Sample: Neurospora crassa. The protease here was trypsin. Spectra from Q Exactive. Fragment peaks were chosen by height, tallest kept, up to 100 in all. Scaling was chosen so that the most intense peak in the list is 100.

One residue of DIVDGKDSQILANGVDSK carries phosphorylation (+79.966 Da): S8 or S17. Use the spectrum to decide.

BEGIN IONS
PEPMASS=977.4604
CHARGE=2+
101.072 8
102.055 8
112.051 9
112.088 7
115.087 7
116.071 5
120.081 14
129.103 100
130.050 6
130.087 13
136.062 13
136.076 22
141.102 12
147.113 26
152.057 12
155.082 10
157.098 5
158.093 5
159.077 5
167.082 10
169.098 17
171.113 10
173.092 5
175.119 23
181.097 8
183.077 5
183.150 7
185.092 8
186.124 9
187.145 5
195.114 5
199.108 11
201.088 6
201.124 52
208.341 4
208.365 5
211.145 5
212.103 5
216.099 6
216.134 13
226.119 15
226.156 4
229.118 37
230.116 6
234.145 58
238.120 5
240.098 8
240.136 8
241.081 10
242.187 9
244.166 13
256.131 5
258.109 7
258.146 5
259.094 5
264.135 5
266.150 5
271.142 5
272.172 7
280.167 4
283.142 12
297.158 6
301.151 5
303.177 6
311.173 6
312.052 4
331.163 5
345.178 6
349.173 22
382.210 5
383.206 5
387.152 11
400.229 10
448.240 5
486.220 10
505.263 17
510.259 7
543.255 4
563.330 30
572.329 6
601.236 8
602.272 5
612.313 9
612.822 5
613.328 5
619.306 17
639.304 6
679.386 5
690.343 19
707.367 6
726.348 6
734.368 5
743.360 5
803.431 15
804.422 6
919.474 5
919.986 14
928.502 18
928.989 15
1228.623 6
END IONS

It sits on S8: DIVDGKDS(+79.97)QILANGVDSK. The signal assigned to y2 at 234.145, y3 at 349.173 and y7 at 690.343 is compatible with S8 and not with S17.

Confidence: 99%
Ion assignments:
imm(Q) 101.072
y1-H2O 129.103
y1-NH3 130.087
y1 147.113
a2 201.124
y2-H2O 216.134
b2 229.118
y2 234.145
internal NGV 271.142
internal DGK 301.151
y3-H2O 331.163
y3 349.173
y4 448.240
y5 505.263
y6 619.306
y7 690.343
y14-H3PO4²⁺ 707.367
b7 743.360
y8 803.431
y12-H3PO4 1228.623